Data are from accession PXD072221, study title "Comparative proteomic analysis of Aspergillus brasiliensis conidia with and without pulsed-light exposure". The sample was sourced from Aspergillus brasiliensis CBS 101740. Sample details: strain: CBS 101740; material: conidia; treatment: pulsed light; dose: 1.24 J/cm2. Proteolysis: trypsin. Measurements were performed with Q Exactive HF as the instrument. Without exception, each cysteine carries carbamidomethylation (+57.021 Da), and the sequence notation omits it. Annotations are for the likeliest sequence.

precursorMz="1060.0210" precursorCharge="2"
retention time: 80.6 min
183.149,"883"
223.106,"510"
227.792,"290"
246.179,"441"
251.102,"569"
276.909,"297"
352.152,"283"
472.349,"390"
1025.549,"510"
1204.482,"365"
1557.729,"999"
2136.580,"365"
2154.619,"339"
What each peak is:
y2 +VK	246.179
y4 +LL	472.349
y9	1025.549
y14	1557.729
b2 +SY	251.102
b3 +T	352.152
b12-H2O	1204.482
a2	223.106
Peptide: SYTPISSDNEAGYFDLLVK - 90%
Precursor error: +5.5 ppm
Intensity explained: 65%
Cleavages seen: 6 of 18
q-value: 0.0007
Protein match: NADH-cytochrome b5 reductase (ASPBRDRAFT_664628, A0A1L9UX92)
Position in protein: 111-129
Species: Aspergillus brasiliensis
Measured neutral mass: 2118.027 Da